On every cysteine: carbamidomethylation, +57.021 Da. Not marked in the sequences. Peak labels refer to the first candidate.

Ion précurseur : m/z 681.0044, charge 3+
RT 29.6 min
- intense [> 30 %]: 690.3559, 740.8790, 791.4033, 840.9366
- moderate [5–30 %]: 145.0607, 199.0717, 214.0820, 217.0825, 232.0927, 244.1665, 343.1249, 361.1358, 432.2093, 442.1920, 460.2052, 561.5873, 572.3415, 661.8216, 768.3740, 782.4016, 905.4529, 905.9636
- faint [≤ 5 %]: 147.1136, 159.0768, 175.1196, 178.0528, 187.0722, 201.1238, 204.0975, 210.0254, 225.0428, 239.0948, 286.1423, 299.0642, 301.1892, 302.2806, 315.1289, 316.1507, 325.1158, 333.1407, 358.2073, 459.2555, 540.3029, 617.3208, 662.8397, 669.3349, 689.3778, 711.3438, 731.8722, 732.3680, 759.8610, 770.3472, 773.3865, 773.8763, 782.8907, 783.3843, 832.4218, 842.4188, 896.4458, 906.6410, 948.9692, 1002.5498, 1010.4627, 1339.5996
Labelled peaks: 145.0607 b2, 147.1136 y1, 159.0768 int TG, 187.0722 int GE, 199.0717 int SE-H2O, 201.1238 int VT, 204.0975 a3, 214.0820 b3-H2O, 217.0825 int SE, 232.0927 b3, 244.1665 y2, 301.1892 y3, 316.1507 int SEV, 333.1407 a4, 343.1249 b4-H2O, 358.2073 y4, 361.1358 b4, 432.2093 a5, 442.1920 b5-H2O, 459.2555 y5, 460.2052 b5, 540.3029 y10^2+, 572.3415 y6, 690.3559 y14^2+, 731.8722 y15-H2O^2+, 732.3680 y15-NH3^2+, 740.8790 y15^2+, 782.4016 y16-H2O^2+, 782.8907 y16-NH3^2+, 791.4033 y16^2+, 832.4218 y17-NH3^2+, 840.9366 y17^2+, 896.4458 y18-H2O^2+, 905.4529 y18^2+, 948.9692 y19^2+
Rank 1: SGSEVTTGGGEHRVDITGGPK [confident]
Modifications: none
Calculated monoisotopic mass: 2039.9872 Da
Precursor mass error: +2.0 ppm
Explained intensity: 78%
Cleavages seen: 13 of 20
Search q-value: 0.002
Source protein: K Homology domain-containing protein (Esi_0037_0044, D8LLL1)
Species: Ectocarpus siliculosus
Termini: one end was not made by the enzyme

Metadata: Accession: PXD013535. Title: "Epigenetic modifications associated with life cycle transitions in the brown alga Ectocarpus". Sample organism: Ectocarpus siliculosus. Recorded for this sample: strain: Ec32; material: histones from isolated nuclei; extract: acid-extracted histones, SDS-PAGE gel band, protease digest. Digestion of the proteins employed trypsin. Note that the data were acquired on Q Exactive HF-X with HCD fragmentation.